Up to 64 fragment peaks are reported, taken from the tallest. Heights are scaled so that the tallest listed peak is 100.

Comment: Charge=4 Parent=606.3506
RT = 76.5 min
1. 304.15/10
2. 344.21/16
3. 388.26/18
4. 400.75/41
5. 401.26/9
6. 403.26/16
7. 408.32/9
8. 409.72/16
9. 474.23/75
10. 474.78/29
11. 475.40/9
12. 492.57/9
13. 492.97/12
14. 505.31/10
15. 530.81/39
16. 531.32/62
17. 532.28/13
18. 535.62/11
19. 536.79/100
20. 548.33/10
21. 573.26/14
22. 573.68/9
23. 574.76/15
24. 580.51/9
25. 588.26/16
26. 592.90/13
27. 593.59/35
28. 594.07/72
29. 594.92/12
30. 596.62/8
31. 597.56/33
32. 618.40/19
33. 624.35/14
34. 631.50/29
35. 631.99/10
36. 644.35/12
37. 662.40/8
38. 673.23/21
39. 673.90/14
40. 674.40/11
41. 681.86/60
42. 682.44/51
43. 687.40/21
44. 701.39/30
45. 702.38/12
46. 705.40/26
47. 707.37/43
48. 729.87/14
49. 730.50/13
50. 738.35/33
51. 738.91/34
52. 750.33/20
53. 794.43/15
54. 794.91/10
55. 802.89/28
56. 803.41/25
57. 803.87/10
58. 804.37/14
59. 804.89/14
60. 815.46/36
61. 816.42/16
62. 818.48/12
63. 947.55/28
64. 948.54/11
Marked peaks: 304.15: y2 +ER, 403.26: y3 +V, 531.32: y4 +Q, 644.35: y5 +L, 701.39: y6 +G, 815.46: y7 +N, 624.35: y8^2 +K[+304.2071], 681.86: y9^2 +D, 738.91: y10^2 +L, 802.89: y11^2 +E, 505.31: b2 +[+304.2071]-AE, 618.40: b3 +I, 705.40: b4 +S, 818.48: b5 +L, 947.55: b6 +E, 588.26: b8^2 +LD, 687.40: b4-H2O, 532.28: y4+i, 702.38: y6+i, 816.42: y7+i, 948.54: b6+i
Possible identities: {"[+304.2071]-AEISLELDK[+304.2071]NGLQVER": "confident"}
Modifications: a TMTpro tag on the N-terminus and a TMTpro tag on K9 | Formula: C93[13C]14H182N24[15N]4O34 | Precursor mass error: +0.4 ppm | Intensity explained: 33% | Source protein: Glutamine synthetase (KY5_2186, A0A291Q6Z0) | Protein positions: 192-207 | Neutral mass: 2421.373 Da | Residues the ladder does not order: A1-E2, E15-R16

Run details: The sample originates from Streptomyces formicae. Proteins were subjected to digestion with trypsin. For these measurements the instrument was Orbitrap Eclipse and fragmentation was done by CID. Fragment tolerance: 0.5 m/z.